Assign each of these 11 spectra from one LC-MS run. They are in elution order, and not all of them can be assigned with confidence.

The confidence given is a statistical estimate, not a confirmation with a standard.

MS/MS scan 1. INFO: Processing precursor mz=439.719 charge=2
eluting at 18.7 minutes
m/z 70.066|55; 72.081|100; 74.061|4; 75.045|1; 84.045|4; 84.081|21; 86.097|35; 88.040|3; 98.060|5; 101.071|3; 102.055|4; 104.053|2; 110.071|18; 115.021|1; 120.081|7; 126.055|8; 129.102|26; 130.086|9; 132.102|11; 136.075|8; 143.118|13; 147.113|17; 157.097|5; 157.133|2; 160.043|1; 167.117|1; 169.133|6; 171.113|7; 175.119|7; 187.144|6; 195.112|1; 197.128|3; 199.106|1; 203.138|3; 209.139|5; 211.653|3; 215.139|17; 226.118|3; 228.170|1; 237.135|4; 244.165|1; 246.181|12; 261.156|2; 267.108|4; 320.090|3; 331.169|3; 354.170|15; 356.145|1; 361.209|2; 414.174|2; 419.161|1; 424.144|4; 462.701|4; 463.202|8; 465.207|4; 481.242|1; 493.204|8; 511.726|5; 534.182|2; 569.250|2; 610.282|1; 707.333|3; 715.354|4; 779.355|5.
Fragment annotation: y(1) +K = 147.113, y(2) +V = 246.181, y(3) +D = 361.209, y(7) = 779.355, b(2) +VG = 157.097, b(4) +DM[Oxidation] = 419.161, y(1)-NH3 = 130.086, y(2)-H2O = 228.170, a(2) = 129.102, internal GDM[Oxidation] = 320.090, Imm-V = 72.081, Imm-K-NH3 = 84.081, Imm-D = 88.040, Imm-M = 104.053
Match: VGDM[Oxidation]VDVK - 0.90
Measured neutral mass: 877.423 Da

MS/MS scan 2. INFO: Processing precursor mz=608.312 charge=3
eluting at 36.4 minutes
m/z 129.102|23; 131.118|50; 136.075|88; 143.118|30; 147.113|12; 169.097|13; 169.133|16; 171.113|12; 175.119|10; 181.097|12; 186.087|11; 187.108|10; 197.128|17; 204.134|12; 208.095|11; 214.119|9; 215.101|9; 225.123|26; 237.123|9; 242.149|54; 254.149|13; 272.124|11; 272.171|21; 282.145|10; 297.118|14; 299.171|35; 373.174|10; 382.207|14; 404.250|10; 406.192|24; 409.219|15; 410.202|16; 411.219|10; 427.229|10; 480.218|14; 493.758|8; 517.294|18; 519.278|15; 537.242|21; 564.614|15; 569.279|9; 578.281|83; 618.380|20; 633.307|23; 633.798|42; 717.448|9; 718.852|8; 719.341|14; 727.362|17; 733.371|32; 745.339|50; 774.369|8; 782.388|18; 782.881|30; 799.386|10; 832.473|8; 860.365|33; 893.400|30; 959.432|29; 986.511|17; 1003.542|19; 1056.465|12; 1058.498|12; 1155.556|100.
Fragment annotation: y(1) +R = 175.119, y(4) +TC[Propionamide]S = 537.242, y(6) +HA = 745.339, y(6)++ = 373.174, y(7) +D = 860.365, y(8) +V = 959.432, y(8)++ = 480.218, y(9) +V = 1058.498, y(10) +P = 1155.556, y(10)++ = 578.281, y(13)++ +GLQ = 727.362, b(2) +LQ = 242.149, b(4) +QG = 427.229, y(10)-H2O++ = 569.279, y(11)-H2O++ = 633.307, y(11)-NH3++ = 633.798, y(13)-NH3++ = 718.852, y(14)-H2O++ = 782.388, y(14)-NH3++ = 782.881, b(2)-NH3 = 225.123, b(4)-H2O = 409.219, b(4)-NH3 = 410.202, internal GL-CO = 143.118, internal PV-CO = 169.133, internal GL = 171.113, internal QG = 186.087, internal VD-CO = 187.108, internal PV = 197.128, internal VD = 215.101, internal QGL = 299.171
Match: LQQGLQPVVDHATC[Propionamide]SR - 0.70
Measured neutral mass: 1821.914 Da

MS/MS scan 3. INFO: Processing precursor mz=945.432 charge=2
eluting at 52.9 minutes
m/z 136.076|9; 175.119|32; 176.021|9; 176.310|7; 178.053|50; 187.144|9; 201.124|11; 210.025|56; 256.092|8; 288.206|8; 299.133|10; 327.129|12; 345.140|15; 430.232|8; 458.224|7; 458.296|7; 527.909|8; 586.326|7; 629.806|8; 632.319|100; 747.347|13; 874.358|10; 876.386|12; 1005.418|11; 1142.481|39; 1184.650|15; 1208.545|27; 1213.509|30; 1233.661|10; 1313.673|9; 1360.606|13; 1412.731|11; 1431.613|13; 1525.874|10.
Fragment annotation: y(1) +R = 175.119, y(6) = 632.319, y(7) +D = 747.347, y(8) +E = 876.386, y(9) +E = 1005.418, y(10) +H = 1142.481, y(11) +A = 1213.509, y(12) +F = 1360.606, y(13) +A = 1431.613, b(4) = 345.140, b(5) +I = 458.224, b(3)-H2O = 256.092, b(4)-H2O = 327.129, a(5) = 430.232
Match: GDTAIAFAHEEDPMSAAR selected as M+1 - 0.99
Measured neutral mass: 1888.849 Da (M+1 peak)

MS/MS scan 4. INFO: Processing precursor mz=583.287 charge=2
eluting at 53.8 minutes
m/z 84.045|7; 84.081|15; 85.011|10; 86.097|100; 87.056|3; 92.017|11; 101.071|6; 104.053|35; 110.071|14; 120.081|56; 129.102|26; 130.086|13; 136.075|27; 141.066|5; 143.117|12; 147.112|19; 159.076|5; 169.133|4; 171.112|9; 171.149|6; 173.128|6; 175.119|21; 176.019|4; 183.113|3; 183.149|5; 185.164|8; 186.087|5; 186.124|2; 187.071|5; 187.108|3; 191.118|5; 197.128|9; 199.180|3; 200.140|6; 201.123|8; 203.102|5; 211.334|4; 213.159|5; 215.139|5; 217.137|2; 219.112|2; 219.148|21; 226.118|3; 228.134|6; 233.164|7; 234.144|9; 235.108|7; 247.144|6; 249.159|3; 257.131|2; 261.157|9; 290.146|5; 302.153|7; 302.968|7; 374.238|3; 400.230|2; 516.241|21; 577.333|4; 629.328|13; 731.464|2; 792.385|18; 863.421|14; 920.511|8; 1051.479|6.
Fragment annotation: y(1) +R = 175.119, y(2) +D = 290.146, y(4) +PE = 516.241, y(5) +L = 629.328, y(6) +Y = 792.385, y(7) +A = 863.421, y(9) +GM = 1051.479, b(2) +LG = 171.112, b(3) +M = 302.153, a(2) = 143.117, internal AY = 235.108, Imm-E-H2O = 84.045, Imm-L/I = 86.097, Imm-M = 104.053, Imm-Y = 136.075
Match: LGMAYLPEDR selected as M+1 - 0.99
Measured neutral mass: 1164.559 Da (M+1 peak)

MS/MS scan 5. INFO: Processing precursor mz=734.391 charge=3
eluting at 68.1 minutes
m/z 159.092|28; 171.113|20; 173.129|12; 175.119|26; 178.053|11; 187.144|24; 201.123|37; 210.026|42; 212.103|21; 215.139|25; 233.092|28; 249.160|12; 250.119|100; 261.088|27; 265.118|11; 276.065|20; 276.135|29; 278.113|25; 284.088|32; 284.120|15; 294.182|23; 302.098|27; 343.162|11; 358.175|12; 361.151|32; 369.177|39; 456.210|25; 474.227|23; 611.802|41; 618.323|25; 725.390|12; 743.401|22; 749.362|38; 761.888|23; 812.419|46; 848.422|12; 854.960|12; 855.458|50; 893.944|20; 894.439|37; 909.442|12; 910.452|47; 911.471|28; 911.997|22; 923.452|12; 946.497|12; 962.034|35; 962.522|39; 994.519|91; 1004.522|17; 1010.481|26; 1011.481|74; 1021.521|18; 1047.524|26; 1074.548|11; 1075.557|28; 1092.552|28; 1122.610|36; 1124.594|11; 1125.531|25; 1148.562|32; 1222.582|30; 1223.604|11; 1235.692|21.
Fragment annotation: y(9) = 994.519, y(10) +K = 1122.610, y(11) +L = 1235.692, y(16)++ = 854.960, y(18)++ +TI = 962.034, b(2) +NY = 278.113, b(2)-NH3 = 261.088, b(3)-H2O = 361.151, b(4)-H2O = 474.227, b(17)-H2O++ = 911.471, a(2) = 250.119, y(16)++ iso1 = 855.458
Match: NYTISGDLTLKPTNSFSITK selected as M+1 - 0.90
Measured neutral mass: 2200.151 Da (M+1 peak)

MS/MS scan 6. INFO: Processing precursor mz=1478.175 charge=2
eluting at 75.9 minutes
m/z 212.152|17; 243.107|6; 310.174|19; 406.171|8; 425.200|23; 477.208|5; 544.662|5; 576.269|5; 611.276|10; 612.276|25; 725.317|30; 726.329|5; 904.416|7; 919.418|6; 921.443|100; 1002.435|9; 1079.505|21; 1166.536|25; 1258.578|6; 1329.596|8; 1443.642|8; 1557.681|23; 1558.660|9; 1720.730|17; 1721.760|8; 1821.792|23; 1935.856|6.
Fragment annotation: y(2) +YK = 310.174, y(3) +D = 425.200, y(4) +W = 611.276, y(5) +N = 725.317, y(7) +PV = 921.443, y(9) +GT = 1079.505, y(10) +S = 1166.536, y(11) +Y = 1329.596, y(12) +N = 1443.642, y(13) +N = 1557.681, y(14) +Y = 1720.730, y(15) +T = 1821.792, b(8) = 919.418, y(7)-NH3 = 904.416, b(9)-H2O = 1002.435, internal NQ = 243.107, internal YNQ = 406.171, internal YNQA = 477.208, internal PVNWD = 612.276
Match: VVYNQADETLTYNNYSGTPVNWDYK selected as M+1 - 0.85 or VVYN[Deamidated]QADETLTYNNYSGTPVNWDYK - 0.05
Measured neutral mass: 2954.335 Da (M+1 peak)

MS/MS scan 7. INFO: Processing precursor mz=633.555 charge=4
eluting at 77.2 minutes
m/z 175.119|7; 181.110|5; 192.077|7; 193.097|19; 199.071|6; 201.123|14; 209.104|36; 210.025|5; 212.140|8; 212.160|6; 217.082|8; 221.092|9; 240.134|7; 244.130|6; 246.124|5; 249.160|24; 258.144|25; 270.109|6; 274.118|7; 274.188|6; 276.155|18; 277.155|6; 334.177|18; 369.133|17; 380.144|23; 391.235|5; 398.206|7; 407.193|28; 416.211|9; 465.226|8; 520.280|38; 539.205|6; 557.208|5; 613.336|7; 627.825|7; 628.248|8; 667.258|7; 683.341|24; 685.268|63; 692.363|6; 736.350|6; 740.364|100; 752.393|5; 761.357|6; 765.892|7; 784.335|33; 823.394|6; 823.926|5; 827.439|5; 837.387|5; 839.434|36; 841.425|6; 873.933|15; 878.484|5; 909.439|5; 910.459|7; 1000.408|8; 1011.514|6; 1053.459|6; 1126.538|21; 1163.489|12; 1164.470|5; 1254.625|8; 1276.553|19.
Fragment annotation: y(2) +EK = 276.155, y(3) +M = 407.193, y(4) +L = 520.280, y(5) +Y = 683.341, y(6) +G = 740.364, y(7) +V = 839.434, y(8) +A = 910.459, y(9) +T = 1011.514, y(10) +D = 1126.538, y(11) +K = 1254.625, y(11)++ = 627.825, y(13)++ +YI = 765.892, y(15)++ +TD = 873.933, b(2) +AH = 209.104, b(3) +C[Carbamidomethyl] = 369.133, b(5) +ST = 557.208, b(6) +A = 628.248, b(7) +G = 685.268, b(8) +V = 784.335, b(10) +TD = 1000.408, b(11) +Y = 1163.489, b(12) +I = 1276.553, y(2)-H2O = 258.144, b(5)-H2O = 539.205, b(5)-H2O++ = 270.109, b(7)-H2O = 667.258, b(16)-H2O++ = 837.387, a(2) = 181.110, internal GY-CO = 193.097, internal TD-H2O = 199.071, internal VT = 201.123, internal TD = 217.082, internal GY = 221.092, internal KD = 244.130, internal YI-CO = 249.160, internal YI = 277.155, internal GYL = 334.177, internal TDY = 380.144, internal KDTA = 416.211
Match: AHC[Carbamidomethyl]STAGVTDYIKDTAVGYLMEK selected as M+1 - 0.99
Measured neutral mass: 2530.191 Da (M+1 peak)

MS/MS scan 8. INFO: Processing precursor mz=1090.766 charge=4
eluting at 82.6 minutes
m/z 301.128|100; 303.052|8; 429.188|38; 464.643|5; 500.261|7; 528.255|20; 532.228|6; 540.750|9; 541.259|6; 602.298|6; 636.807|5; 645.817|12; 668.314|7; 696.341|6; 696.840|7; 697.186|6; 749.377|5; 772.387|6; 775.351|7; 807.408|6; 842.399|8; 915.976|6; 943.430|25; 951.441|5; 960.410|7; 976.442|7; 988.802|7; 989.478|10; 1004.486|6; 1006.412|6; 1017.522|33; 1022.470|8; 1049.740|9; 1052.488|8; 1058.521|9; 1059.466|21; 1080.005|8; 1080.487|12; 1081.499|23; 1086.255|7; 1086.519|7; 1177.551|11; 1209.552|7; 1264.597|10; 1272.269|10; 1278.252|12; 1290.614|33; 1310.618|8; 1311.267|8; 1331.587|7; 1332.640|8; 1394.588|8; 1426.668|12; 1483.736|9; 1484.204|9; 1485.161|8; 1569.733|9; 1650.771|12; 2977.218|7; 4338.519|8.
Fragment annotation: y(6) = 668.314, y(8) +SS = 842.399, y(9) +T = 943.430, y(10) +H = 1080.487, y(10)++ = 540.750, y(12) +PI = 1290.614, y(12)++ = 645.817, y(13)++ +T = 696.341, y(35)+++ = 1310.618, b(2) +YH = 301.128, b(3) +Q = 429.188, b(4) +V = 528.255, b(8) = 960.410, b(9) +V = 1059.466, b(12) +YGD = 1394.588, b(25)++ = 1484.204, y(10)-NH3++ = 532.228, y(12)-H2O++ = 636.807, a(4) = 500.261, y(13)++ iso1 = 696.840, y(10) iso1 = 1081.499
Match: YHQVSTDEVYGDLPLDRPDLFFTEETPIHTSSPYSSSK selected as M+2 - 0.90
Measured neutral mass: 4359.035 Da (M+2 peak)

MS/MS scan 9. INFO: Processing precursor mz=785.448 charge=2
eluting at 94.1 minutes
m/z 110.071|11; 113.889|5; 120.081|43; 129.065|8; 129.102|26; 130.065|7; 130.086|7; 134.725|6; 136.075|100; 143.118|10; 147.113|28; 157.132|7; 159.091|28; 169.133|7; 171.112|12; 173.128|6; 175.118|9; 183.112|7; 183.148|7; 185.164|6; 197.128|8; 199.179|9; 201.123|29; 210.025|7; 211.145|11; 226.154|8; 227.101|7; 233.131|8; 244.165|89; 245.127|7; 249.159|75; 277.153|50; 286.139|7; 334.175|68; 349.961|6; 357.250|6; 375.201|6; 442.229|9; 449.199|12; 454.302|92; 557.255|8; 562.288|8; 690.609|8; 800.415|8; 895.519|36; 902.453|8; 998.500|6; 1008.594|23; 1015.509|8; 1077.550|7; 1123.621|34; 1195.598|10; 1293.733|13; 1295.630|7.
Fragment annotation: y(1) +K = 147.113, y(2) +P = 244.165, y(3) +L = 357.250, y(4) +P = 454.302, y(9) = 895.519, y(10) +L = 1008.594, y(11) +D = 1123.621, y(13) +GI = 1293.733, b(2) +LY = 277.153, b(3) +G = 334.175, b(5) +ID = 562.288, y(1)-H2O = 129.102, y(1)-NH3 = 130.086, y(2)-H2O = 226.154, a(2) = 249.159, internal GI-CO = 143.118, internal GI = 171.112, internal IP-CO = 183.148, internal IP = 211.145, internal GID = 286.139, internal YGID = 449.199, Imm-Y = 136.075
Match: LYGIDLGGDVIPLPK - 0.99
Measured neutral mass: 1568.881 Da

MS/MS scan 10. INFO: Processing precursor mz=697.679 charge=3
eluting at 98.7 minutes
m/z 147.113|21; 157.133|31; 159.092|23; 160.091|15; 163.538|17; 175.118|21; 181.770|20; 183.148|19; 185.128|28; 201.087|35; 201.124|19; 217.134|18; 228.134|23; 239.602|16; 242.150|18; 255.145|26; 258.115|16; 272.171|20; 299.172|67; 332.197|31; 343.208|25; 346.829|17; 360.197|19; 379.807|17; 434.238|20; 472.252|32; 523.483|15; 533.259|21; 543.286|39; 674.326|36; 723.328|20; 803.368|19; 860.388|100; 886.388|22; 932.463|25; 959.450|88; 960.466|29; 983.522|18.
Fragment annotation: y(1) +R = 175.118, y(2) +P = 272.171, y(3) +A = 343.208, y(4) +E = 472.252, y(5) +A = 543.286, y(7) +EM = 803.368, y(8) +G = 860.388, y(9) +V = 959.450, b(2) +AL = 185.128, b(3) +F = 332.197, b(6) +MPN = 674.326, y(2)-NH3 = 255.145, a(2) = 157.133, internal AE = 201.087, Imm-W = 159.092
Match: ALFMPNGTWIVGEMAEAPR selected as M+1 - 0.85 or ALFMPN[Deamidated]GTWIVGEMAEAPR - 0.15
Measured neutral mass: 2090.015 Da (M+1 peak)

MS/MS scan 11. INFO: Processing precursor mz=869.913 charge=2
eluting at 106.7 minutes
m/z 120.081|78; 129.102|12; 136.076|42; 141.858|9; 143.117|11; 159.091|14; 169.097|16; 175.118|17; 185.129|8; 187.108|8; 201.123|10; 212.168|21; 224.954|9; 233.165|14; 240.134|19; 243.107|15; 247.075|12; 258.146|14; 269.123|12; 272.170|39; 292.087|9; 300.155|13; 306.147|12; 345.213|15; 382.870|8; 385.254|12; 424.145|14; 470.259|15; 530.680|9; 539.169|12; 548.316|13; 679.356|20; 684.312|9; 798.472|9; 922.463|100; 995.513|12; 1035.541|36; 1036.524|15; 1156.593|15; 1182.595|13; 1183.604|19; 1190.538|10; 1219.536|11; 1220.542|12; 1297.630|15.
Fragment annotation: y(1) +R = 175.118, y(2) +P = 272.170, y(3) +L = 385.254, y(4) +Y = 548.316, y(5) +M = 679.356, y(7) +GW = 922.463, y(8) +L = 1035.541, y(9) +F = 1182.595, y(10) +D = 1297.630, b(5)-NH3 = 424.145, b(6)-NH3 = 539.169, internal PGN = 269.123, Imm-F = 120.081, Imm-Y = 136.076, Imm-W = 159.091, y(9) iso1 = 1183.604
Match: N[Deamidated]GPGNDFLGWMYLPR selected as M+1 - 0.50 or NGPGN[Deamidated]DFLGWMYLPR selected as M+1 - 0.35
Measured neutral mass: 1737.811 Da (M+1 peak)

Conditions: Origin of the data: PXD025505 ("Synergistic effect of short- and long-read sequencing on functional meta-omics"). Conditions of this sample: organism: human gut metagenome; material: feces; clinical group: healthy; extract: protein fraction from sequential DNA/RNA/protein extraction, in-gel tryptic digest. Proteins were proteolysed with trypsin. Acquisition instrument: Q Exactive HF.